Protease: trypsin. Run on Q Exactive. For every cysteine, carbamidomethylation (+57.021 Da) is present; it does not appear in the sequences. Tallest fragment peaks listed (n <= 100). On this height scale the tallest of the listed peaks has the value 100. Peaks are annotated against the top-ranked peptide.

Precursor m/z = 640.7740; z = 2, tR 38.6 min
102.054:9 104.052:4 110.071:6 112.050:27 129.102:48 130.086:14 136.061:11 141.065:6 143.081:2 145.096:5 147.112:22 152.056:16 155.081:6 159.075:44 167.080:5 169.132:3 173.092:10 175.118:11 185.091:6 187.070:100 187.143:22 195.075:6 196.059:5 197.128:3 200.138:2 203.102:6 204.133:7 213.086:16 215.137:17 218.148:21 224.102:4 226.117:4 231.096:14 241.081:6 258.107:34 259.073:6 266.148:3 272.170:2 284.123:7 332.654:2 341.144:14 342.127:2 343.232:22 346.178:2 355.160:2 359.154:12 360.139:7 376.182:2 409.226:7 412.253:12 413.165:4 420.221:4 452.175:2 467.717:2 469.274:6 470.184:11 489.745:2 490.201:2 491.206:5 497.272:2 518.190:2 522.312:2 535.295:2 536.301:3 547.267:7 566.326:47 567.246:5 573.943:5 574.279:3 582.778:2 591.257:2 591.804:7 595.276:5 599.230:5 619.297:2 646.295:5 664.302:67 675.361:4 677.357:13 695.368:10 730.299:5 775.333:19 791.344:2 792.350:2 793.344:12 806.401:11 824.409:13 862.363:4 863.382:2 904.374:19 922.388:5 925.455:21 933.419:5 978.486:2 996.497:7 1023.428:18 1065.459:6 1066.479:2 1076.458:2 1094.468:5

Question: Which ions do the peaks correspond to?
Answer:
102.05  imm. E
129.10  y1-H2O+
130.09  y1-NH3+
143.08  int. AA
145.10  int. AT-CO
147.11  y1+
155.08  int. PG
159.08  a2+
169.13  int. PV-CO
173.09  int. AT
187.07  b2+
197.13  int. PV
203.10  int. TE-CO
213.09  int. TE-H2O
231.10  int. TE
258.11  b3+
284.12  int. EPG
332.65  y6++
341.14  b4-H2O+
342.13  int. TEE-H2O
343.23  y3+
359.15  b4+
360.14  int. TEE
412.25  y4-H3PO4+
413.17  int. EEPG
469.27  y5-H3PO4+
470.18  b5-H2O+
566.33  y6-H3PO4+
567.25  y5+
599.23  b6-H2O+
646.30  y6-H2O+
664.30  y6+
695.37  y7-H3PO4+
775.33  y7-H2O+
793.34  y7+
824.41  y8-H3PO4+
904.37  y8-H2O+
922.39  y8+
925.46  y9-H3PO4+
996.50  y10-H3PO4+
1023.43  y9+
1076.46  y10-H2O+
1094.47  y10+

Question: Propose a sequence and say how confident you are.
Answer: DAATEEPGS[+79.9663]PVK
Match probability: 0.99

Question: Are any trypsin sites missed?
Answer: Zero.